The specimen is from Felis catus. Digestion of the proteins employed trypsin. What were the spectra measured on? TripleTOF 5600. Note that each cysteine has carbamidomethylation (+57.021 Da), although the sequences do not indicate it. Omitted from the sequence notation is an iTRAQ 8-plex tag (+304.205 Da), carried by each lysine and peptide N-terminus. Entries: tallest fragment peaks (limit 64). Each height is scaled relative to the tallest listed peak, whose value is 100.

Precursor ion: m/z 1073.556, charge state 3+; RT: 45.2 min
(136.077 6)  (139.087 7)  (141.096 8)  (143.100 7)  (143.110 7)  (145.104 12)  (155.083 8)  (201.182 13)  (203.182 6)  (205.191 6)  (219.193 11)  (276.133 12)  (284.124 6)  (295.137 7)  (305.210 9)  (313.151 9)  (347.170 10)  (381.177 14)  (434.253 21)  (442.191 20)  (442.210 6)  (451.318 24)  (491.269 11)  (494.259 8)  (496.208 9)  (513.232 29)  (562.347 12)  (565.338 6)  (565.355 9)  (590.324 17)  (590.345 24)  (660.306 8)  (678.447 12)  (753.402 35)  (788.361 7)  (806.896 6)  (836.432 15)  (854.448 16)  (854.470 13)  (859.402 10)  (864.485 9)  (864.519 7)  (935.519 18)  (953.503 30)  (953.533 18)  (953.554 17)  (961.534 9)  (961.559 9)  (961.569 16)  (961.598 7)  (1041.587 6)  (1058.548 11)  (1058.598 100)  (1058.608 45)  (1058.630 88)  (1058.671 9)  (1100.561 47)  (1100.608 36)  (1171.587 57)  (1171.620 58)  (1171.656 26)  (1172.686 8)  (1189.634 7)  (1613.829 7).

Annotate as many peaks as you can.
m/z 451.318: y1
m/z 565.355: y2
m/z 678.447: y3
m/z 864.519: y5
m/z 961.559: y6
m/z 1058.608: y7
m/z 1189.634: y8
m/z 434.253: b1
m/z 491.269: b2
m/z 590.345: b3
m/z 753.402: b4
m/z 854.448: b5
m/z 953.533: b6
m/z 1100.608: b7
m/z 1171.620: b8
m/z 1041.587: y7-17
m/z 1171.656: y8-18
m/z 836.432: b5-18
m/z 935.519: b6-18
m/z 562.347: a3
m/z 284.124: internal-PGE
m/z 295.137: internal-PTN-18
m/z 313.151: internal-PTN
m/z 347.170: internal-AFQ
m/z 381.177: internal-PPGE
m/z 442.191: internal-PTNE
m/z 494.259: internal-PPGEL
m/z 136.077: Imm-Y
m/z 305.210: tag ion

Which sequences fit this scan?
- EGVYTVFAPTNEAFQAMPPGELNK: secure

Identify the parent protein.
Transforming growth factor-beta-induced protein ig-h3 (TGFBI, A0ABI7XWC1), residues 534 to 557.

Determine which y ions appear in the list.
y1, y2, y3, y5, y6, y7 and y8.

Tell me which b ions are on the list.
b1, b2, b3, b4, b5, b6, b7 and b8.